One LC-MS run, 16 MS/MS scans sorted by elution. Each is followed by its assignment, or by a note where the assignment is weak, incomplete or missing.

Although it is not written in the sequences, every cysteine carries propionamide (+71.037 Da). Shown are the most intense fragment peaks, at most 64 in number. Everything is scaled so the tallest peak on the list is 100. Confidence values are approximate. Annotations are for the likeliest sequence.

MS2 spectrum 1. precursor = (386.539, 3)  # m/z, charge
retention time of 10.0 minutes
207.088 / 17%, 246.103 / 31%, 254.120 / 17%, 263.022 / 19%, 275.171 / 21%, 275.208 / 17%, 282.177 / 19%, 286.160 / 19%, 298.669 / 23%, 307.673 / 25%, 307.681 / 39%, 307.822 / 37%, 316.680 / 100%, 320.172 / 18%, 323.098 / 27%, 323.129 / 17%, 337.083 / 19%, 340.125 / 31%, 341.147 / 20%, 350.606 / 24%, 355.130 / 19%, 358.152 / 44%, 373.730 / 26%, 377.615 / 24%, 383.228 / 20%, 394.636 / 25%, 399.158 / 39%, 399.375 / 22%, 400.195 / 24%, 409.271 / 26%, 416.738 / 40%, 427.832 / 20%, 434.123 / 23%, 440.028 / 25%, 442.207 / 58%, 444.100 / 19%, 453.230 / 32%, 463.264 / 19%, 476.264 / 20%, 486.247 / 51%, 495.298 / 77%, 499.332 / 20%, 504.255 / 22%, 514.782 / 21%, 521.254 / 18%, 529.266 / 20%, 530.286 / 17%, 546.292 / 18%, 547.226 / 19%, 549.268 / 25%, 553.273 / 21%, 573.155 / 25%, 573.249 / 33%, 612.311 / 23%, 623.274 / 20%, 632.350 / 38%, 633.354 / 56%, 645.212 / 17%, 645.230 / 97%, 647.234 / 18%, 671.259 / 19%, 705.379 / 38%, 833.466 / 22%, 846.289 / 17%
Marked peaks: 275.208 is y2, 495.298 is y4, 632.350 is y5, 316.680 is y5(2+), 416.738 is y7(2+), 514.782 is y9(2+), 442.207 is b8(2+)
Best match: ED[Dehydrated]VSLHGYKK, favoured / E[Dehydrated]DVSLHGYKK, outside chance
Protein match: Twinfilin-1 (TWF1, Q12792)

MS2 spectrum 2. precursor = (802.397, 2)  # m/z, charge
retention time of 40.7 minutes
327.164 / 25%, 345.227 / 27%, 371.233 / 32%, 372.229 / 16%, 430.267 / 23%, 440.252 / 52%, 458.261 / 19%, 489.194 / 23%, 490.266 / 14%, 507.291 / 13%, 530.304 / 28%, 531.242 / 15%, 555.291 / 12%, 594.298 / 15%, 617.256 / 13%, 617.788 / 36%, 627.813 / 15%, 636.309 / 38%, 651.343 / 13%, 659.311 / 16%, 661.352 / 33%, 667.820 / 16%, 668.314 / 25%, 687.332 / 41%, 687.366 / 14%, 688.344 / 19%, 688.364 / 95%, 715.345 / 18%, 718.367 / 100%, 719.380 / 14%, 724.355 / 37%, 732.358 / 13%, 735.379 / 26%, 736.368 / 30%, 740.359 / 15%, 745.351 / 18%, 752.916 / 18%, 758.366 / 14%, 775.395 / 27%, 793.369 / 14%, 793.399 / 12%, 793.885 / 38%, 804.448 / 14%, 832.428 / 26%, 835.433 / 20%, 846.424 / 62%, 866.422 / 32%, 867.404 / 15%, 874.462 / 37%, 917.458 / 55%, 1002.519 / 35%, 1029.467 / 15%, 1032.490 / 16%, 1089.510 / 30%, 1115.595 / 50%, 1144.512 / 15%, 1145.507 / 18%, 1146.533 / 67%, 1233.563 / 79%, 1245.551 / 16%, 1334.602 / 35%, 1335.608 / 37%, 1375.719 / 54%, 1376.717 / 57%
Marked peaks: 345.227 is y3, 530.304 is y5, 661.352 is y6, 718.367 is y7, 846.424 is y8, 917.458 is y9, 1032.490 is y10, 1089.510 is y11, 1146.533 is y12, 1233.563 is y13, 1334.602 is y14, 724.355 is y15(2+), 371.233 is b4, 458.261 is b5, 687.332 is b8, 758.366 is b9, 715.345 is y15-H2O(2+), 440.252 is b5-H2O, 740.359 is b9-H2O, 430.267 is a5, 793.399 is precursor-H2O(2+), 793.885 is precursor-NH3(2+), 1335.608 is y14 13C
Best match: GVLTSGGDAQGMNAAVR, secure
Formula: C64H110N22O24S; Monoisotopic mass: 1602.7784 Da; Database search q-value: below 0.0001

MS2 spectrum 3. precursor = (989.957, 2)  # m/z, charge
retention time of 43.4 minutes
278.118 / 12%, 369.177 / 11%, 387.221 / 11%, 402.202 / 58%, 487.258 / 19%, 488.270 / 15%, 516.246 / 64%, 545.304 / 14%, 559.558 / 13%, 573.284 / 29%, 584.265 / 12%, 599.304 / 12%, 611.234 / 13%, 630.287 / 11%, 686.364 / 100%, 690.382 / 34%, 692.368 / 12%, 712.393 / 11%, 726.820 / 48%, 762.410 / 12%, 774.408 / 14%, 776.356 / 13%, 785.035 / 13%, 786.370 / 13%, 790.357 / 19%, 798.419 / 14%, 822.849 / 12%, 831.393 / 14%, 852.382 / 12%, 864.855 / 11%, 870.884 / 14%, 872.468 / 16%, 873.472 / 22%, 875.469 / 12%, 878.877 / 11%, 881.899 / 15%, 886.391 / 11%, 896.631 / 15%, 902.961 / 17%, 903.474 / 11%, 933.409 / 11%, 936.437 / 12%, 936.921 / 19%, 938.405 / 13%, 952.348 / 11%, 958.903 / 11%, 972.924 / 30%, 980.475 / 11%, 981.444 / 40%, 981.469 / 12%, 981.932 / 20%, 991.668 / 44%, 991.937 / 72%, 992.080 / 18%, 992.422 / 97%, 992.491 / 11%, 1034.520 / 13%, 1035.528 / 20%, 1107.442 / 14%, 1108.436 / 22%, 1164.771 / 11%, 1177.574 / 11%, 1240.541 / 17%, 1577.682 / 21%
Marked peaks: 402.202 is y4, 516.246 is y5, 630.287 is y6, 992.422 is y9, 1107.442 is y10, 573.284 is b4, 686.364 is b5, 872.468 is b7, 1577.682 is b13, 936.437 is b16-H2O(2+), 936.921 is b16-NH3(2+), 981.444 is precursor-NH3(2+)
Best match: CREILSVDCSTNNPSQA, favoured

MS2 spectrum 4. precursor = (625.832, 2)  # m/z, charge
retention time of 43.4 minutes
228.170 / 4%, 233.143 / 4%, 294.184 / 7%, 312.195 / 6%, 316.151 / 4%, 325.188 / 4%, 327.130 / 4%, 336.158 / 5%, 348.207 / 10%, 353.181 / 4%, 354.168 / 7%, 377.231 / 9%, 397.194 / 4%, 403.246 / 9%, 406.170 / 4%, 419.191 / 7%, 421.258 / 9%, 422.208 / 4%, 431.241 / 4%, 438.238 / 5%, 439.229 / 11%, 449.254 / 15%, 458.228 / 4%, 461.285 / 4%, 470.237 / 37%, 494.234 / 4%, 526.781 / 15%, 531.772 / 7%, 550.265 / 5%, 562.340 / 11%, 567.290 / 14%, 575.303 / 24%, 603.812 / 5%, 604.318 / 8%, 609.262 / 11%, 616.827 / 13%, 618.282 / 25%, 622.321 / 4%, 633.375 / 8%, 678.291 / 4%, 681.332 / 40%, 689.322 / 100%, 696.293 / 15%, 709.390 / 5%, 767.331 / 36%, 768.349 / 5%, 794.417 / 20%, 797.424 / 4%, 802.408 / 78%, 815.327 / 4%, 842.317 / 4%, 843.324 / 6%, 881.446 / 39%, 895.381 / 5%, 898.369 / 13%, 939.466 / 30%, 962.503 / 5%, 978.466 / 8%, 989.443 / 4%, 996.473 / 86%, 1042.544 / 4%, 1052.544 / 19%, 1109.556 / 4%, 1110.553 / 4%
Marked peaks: 419.191 is y3, 618.282 is y5, 689.322 is y6, 802.408 is y7, 939.466 is y8, 470.237 is y8(2+), 1052.544 is y9, 526.781 is y9(2+), 575.303 is y10(2+), 312.195 is b3, 449.254 is b4, 562.340 is b5, 633.375 is b6, 336.158 is y6-H2O(2+), 294.184 is b3-H2O, 431.241 is b4-H2O, 421.258 is a4, 616.827 is precursor-H2O(2+), 348.207 is PLH internal, 461.285 is PLHL internal
Best match: TPLHLAAQEDR, secure
Formula: C53H87N17O18; Monoisotopic mass: 1249.6415 Da; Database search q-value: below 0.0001; Protein match: Ankyrin-3 (ANK3, Q12955)

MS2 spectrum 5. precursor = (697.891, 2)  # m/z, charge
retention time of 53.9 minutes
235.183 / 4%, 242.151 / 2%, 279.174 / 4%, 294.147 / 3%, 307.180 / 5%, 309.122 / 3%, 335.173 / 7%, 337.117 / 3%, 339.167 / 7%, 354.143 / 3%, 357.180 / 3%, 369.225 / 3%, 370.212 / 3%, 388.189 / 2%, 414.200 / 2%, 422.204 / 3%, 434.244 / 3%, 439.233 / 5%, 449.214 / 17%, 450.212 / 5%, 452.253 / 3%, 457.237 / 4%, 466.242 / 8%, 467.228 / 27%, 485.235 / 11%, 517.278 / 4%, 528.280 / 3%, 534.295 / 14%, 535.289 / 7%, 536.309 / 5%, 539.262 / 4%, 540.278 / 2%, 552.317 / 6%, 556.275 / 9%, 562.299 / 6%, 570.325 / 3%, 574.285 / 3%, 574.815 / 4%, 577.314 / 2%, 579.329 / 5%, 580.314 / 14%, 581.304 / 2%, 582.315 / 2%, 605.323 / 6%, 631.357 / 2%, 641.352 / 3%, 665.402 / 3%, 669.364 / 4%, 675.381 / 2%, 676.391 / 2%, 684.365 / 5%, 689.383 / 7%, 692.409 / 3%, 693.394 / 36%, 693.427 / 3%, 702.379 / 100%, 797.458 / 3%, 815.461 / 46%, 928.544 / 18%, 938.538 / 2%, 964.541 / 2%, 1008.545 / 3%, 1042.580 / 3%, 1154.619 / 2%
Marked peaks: 534.295 is y6, 605.323 is y7, 702.379 is y8, 815.461 is y9, 928.544 is y10, 577.314 is y12(2+), 669.364 is y14(2+), 242.151 is b3, 370.212 is b4, 467.228 is b5, 580.314 is b6, 693.394 is b7, 684.365 is y8-H2O, 797.458 is y9-H2O, 1008.545 is y11-NH3, 449.214 is b5-H2O, 562.299 is b6-H2O, 675.381 is b7-H2O, 439.233 is a5, 552.317 is a6, 665.402 is a7, 689.383 is precursor-NH3(2+), 339.167 is LQN[Ammonia-loss] internal, 357.180 is PAST internal, 414.200 is PASTG internal, 452.253 is LQN[Ammonia-loss]I internal, 485.235 is PASTGA internal
Best match: GALQN[Ammonia-loss]IIPASTGAAK, uncertain / GALQ[Ammonia-loss]NIIPASTGAAK, outside chance

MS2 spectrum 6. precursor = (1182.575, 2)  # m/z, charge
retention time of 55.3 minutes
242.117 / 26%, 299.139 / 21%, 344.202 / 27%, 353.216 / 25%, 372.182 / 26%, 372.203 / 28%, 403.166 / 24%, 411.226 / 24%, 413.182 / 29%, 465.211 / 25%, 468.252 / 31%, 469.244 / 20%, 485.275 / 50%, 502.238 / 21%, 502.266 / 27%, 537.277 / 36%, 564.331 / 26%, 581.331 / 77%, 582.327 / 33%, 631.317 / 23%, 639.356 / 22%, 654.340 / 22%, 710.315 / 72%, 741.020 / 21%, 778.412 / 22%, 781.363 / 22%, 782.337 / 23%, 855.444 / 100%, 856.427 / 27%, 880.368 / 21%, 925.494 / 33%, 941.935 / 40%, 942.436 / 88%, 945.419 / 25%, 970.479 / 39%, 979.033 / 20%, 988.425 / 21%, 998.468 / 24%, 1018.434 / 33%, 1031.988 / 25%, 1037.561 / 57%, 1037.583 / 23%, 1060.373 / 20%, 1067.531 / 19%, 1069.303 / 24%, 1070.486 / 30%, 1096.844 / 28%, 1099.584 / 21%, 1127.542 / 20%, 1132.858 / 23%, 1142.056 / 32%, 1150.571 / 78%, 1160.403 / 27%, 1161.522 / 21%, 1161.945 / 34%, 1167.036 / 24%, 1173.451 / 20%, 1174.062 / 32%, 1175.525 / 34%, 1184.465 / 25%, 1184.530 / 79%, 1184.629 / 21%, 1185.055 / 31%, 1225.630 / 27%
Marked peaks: 465.211 is y4, 710.315 is y7, 781.363 is y8, 353.216 is b4, 468.252 is b5, 581.331 is b6, 1037.561 is b10, 1225.630 is b12, 502.266 is y5-CH4SO, 778.412 is b8-H2O, 1150.571 is precursor-CH4SO(2+), 1174.062 is precursor-NH3(2+)
Best match: IPAADLSQQISTAGTEASGTGNM[Oxidation]K, favoured

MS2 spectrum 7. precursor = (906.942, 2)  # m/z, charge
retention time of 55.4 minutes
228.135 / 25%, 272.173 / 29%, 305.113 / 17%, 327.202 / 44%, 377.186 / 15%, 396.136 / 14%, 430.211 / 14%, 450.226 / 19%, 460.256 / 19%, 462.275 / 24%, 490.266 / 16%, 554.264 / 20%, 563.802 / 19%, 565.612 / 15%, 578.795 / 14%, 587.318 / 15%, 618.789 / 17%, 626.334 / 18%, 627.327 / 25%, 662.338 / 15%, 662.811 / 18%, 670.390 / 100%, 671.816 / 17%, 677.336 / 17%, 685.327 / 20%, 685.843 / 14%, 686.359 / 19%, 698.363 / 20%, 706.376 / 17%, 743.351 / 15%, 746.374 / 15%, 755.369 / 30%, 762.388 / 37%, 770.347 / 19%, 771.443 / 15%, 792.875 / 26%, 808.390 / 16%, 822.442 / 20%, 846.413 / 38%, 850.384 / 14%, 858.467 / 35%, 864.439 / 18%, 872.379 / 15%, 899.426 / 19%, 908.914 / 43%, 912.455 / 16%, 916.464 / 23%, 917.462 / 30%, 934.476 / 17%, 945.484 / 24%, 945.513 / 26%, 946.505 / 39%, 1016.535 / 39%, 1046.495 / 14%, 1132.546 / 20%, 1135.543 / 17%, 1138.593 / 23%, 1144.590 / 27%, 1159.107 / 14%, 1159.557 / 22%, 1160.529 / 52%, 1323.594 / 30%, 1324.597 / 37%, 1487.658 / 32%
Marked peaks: nothing assigned
Best match: not identified

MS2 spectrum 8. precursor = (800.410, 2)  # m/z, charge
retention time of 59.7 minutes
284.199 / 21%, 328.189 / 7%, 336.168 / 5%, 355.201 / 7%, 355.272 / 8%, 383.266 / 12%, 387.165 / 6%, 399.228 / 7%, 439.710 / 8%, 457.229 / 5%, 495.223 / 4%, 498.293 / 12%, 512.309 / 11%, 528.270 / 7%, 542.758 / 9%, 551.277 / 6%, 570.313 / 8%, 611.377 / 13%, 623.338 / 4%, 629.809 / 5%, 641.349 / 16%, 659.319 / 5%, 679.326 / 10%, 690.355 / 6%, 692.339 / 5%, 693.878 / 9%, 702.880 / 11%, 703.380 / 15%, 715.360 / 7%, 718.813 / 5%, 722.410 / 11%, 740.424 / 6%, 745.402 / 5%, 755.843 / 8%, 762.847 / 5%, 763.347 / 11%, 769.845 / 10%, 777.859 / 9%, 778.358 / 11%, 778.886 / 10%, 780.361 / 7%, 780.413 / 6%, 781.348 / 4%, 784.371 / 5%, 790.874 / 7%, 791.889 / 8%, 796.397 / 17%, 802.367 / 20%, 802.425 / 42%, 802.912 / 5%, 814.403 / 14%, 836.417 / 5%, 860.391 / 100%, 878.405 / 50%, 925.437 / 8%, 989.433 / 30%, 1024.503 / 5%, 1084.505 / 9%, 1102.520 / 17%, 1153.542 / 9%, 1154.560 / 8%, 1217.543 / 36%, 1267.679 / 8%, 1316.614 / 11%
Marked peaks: nothing assigned
Best match: unassigned

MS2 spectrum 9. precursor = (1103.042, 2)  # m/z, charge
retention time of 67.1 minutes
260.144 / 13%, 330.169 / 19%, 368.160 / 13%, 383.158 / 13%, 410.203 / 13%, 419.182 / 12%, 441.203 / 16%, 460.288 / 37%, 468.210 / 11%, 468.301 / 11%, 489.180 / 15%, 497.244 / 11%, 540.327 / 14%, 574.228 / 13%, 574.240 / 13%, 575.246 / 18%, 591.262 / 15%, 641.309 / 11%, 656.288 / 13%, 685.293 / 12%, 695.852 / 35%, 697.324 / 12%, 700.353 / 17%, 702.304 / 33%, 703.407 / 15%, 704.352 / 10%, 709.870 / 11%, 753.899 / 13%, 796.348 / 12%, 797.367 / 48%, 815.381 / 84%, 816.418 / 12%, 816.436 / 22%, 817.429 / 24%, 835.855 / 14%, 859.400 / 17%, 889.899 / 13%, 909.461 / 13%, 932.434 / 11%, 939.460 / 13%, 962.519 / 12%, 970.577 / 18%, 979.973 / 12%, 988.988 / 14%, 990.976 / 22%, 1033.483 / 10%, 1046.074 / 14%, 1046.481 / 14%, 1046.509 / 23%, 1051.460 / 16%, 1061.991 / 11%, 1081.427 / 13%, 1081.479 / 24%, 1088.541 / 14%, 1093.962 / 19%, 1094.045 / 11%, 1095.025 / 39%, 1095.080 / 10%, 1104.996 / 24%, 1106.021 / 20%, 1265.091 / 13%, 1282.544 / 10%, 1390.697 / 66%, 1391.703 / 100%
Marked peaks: 460.288 is y4, 703.407 is y6, 1390.697 is y12, 695.852 is y12(2+), 816.418 is y14(2+), 988.988 is y17(2+), 330.169 is b3, 574.240 is b5, 702.304 is b6, 815.381 is b7, 979.973 is y17-H2O(2+), 441.203 is b4-H2O, 797.367 is b7-H2O, 1094.045 is precursor-H2O(2+), 1391.703 is y12 13C
Best match: DLTEDQLPSCESLKDTIAR, probable
Formula: C91H153N25O36S; Monoisotopic mass: 2204.0631 Da; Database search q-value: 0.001; Protein match: Phosphoglycerate mutase 1 (PGAM1, P18669)

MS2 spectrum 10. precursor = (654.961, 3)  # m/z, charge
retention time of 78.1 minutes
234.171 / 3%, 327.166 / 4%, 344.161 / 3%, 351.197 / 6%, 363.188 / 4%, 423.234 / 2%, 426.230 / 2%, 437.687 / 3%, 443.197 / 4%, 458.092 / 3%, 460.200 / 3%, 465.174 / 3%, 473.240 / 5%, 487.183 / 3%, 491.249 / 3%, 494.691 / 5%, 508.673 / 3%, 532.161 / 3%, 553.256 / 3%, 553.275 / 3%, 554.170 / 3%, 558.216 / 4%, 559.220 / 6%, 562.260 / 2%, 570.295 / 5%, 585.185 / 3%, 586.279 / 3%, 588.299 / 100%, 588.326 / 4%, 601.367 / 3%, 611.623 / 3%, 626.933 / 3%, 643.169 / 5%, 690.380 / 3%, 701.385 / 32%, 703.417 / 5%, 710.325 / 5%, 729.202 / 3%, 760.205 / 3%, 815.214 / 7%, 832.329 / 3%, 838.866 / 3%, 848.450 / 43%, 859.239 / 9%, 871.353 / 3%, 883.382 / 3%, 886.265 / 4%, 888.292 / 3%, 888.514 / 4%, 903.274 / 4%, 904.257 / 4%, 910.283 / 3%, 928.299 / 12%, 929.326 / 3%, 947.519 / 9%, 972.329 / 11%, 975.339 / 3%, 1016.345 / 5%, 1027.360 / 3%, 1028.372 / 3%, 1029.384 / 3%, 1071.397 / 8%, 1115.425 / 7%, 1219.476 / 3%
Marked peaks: 363.188 is y3, 491.249 is y4, 588.299 is y5, 701.385 is y6, 351.197 is y6(2+), 848.450 is y7, 947.519 is y8, 903.274 is b8, 1016.345 is b9, 1115.425 is b10, 473.240 is y4-H2O, 570.295 is y5-H2O, 327.166 is PQT internal
Best match: AQGFTEDTIVFLPQTDK with an iron(III) ion in place of three protons (+52.911 Da); the site is not settled, uncertain

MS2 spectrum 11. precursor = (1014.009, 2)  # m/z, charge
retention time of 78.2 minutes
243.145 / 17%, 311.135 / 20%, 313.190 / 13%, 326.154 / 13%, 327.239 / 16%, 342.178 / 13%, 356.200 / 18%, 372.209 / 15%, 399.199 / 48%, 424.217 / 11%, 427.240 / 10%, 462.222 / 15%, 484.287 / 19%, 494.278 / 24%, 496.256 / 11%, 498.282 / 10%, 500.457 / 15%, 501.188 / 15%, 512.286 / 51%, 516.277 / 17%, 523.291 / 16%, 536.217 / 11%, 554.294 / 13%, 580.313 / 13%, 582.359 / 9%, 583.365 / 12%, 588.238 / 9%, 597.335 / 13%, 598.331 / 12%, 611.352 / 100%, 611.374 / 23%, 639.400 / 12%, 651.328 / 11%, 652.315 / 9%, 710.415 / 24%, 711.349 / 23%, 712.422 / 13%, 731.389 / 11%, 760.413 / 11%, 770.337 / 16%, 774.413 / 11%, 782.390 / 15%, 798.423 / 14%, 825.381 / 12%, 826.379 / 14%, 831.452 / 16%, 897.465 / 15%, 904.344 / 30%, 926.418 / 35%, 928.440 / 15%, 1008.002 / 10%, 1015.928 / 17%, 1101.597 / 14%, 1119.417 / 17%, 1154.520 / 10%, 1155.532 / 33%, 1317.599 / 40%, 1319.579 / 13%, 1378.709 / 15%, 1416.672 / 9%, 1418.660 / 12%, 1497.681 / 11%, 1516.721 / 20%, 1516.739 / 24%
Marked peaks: 494.278 is y4, 825.381 is y7, 926.418 is y8, 1154.520 is y10, 1317.599 is y11, 1416.672 is y12, 399.199 is b5, 512.286 is b6, 611.352 is b7, 710.415 is b8, 1101.597 is b11, 311.135 is b4-NH3, 1516.721 is b15-NH3, 484.287 is a6, 342.178 is AQAA internal
Best match: GAQAAIVVYDITN[Deamidated]TDTFAR, favoured

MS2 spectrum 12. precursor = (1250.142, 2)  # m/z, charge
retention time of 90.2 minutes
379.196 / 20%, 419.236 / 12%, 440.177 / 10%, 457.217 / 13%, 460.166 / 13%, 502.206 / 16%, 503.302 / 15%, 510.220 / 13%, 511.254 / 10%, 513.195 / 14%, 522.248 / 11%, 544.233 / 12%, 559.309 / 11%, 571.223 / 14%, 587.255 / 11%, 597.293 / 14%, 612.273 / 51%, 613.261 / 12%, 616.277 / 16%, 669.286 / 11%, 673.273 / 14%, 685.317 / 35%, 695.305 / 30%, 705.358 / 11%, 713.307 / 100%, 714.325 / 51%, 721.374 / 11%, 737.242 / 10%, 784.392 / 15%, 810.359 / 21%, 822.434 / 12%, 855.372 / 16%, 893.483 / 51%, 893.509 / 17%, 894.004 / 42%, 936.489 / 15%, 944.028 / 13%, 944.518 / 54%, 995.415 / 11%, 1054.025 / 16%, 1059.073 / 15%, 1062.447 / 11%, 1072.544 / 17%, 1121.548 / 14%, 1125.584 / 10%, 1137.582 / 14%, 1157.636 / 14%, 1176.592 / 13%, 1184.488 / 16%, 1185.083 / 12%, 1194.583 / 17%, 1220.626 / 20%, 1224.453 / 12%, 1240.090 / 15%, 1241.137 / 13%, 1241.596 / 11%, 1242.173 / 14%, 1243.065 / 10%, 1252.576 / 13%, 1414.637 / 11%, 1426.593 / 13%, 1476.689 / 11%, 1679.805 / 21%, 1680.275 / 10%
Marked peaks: nothing assigned
Best match: unassigned

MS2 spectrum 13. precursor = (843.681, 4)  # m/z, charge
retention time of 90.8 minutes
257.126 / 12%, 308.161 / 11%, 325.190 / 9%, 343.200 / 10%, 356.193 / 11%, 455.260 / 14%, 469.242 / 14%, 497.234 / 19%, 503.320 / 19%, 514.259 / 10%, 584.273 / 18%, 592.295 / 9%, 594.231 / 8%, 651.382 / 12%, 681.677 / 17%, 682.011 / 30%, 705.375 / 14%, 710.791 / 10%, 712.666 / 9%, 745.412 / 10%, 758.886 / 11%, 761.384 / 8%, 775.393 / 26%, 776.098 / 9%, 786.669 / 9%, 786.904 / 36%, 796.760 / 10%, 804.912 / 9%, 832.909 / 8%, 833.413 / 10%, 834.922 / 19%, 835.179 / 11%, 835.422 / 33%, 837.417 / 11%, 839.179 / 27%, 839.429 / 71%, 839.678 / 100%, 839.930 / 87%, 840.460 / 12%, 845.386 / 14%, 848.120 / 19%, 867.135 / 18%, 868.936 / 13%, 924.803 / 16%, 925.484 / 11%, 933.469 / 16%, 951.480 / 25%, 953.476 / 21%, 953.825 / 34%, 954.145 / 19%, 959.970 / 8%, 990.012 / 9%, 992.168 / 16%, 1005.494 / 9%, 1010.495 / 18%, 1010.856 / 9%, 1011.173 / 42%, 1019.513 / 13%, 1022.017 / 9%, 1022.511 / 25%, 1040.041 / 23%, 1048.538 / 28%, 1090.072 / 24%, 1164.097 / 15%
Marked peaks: 503.320 is y5, 951.480 is y9, 775.393 is y14(2+), 832.909 is y15(2+), 953.476 is y18(2+), 1022.017 is y19(2+), 681.677 is y19(3+), 1010.495 is y29(3+), 343.200 is b3, 514.259 is b5, 933.469 is y9-H2O, 325.190 is b3-H2O, 497.234 is b5-NH3, 584.273 is b6-NH3, 959.970 is b19-H2O(2+), 839.179 is precursor-H2O(4+), 839.429 is precursor-NH3(4+), 682.011 is y19(3+) 13C, 833.413 is y15(2+) 13C, 839.678 is precursor-NH3(4+) 13C, 839.930 is precursor-NH3(4+) 13C2
Best match: QTIGNSCGTIGLIHAVAN[Deamidated]NQDKLGFEDGSVLK, favoured / QTIGNSCGTIGLIHAVANN[Deamidated]QDKLGFEDGSVLK, outside chance
Protein match: Ubiquitin carboxyl-terminal hydrolase isozyme L1 (UCHL1, P09936)

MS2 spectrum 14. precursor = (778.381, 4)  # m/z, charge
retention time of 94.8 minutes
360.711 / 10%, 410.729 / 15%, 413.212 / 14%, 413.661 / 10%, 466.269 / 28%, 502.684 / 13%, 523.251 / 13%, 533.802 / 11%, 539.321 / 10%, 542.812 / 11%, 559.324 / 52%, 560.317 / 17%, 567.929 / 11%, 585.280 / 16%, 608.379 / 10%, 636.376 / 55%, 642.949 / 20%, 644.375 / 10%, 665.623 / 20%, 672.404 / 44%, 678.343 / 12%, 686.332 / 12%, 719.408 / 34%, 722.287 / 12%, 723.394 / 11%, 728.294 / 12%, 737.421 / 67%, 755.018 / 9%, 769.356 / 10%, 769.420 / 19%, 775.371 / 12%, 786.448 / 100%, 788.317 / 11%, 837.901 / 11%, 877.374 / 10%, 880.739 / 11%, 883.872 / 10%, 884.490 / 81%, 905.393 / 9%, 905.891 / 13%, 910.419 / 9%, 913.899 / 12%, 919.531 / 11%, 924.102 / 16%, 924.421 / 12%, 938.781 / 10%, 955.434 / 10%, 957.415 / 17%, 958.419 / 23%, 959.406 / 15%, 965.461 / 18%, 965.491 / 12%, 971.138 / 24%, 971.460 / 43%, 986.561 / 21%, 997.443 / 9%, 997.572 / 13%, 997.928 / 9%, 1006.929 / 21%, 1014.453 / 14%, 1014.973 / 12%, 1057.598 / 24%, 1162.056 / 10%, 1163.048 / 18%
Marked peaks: 559.324 is y5, 672.404 is y6, 786.448 is y7, 986.561 is y9, 1057.598 is y10, 913.899 is y17(2+), 957.415 is y18(2+), 466.269 is b5, 723.394 is b8, 769.420 is y7-NH3, 905.393 is y17-NH3(2+), 919.531 is b10-H2O, 413.212 is NLNA internal, 539.321 is PAVTGI internal, 905.891 is y17-NH3(2+) 13C
Best match: TVPPAVTGITFLSGGQSEEEASINLNAINK with an iron(III) ion in place of three protons (+52.911 Da) (unlocalised), uncertain

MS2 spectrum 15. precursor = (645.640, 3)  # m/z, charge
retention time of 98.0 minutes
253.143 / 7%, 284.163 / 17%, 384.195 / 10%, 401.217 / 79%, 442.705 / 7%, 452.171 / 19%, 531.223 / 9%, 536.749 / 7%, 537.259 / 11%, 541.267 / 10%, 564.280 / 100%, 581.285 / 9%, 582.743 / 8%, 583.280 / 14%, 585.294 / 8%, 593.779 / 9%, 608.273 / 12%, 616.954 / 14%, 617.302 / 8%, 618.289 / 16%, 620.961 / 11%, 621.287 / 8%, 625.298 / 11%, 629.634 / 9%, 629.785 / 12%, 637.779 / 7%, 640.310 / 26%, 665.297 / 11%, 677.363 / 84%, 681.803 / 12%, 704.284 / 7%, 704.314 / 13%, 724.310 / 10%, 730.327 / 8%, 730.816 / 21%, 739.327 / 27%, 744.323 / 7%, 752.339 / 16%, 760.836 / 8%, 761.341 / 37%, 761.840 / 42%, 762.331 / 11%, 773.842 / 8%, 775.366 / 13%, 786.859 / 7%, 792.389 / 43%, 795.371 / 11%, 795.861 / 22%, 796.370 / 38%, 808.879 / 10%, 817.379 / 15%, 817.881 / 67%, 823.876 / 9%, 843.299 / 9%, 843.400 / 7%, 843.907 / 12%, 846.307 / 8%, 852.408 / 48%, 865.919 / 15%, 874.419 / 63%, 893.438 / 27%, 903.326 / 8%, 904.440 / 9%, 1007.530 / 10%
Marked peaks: nothing assigned
Best match: unidentified

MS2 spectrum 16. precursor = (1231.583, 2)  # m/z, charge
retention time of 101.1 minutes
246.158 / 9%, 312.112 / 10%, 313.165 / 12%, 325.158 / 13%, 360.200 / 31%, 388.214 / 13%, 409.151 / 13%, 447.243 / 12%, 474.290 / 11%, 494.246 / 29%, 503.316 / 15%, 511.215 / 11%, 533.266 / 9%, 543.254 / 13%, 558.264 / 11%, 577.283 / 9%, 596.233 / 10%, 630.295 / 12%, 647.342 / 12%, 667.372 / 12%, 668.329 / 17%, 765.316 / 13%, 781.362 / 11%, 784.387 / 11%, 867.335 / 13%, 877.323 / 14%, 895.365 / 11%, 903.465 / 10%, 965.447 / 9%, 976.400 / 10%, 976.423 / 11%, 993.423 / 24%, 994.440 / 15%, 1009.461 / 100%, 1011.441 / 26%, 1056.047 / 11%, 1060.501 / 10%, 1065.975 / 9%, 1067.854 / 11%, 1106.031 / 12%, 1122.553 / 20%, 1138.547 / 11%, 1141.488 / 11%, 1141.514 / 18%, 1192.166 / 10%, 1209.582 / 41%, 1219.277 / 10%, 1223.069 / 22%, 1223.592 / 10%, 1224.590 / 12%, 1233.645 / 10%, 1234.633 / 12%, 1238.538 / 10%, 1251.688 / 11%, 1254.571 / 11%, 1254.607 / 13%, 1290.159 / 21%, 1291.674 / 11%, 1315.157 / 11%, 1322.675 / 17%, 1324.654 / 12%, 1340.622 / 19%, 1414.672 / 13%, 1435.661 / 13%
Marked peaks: 1224.590 is y11, 1138.547 is b10
Best match: GMIIEHEGDRPSSKTEIEMDGK picked at isotope +3, uncertain / RGQEHDPFCPRSNPLYMTSR, outside chance

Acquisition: The sample was obtained from Homo sapiens. Experimental condition: material: cerebral cortex; clinical group: Alzheimer disease; extract: sarkosyl-insoluble fraction. Digest: trypsin. The spectra were recorded on timsTOF Pro.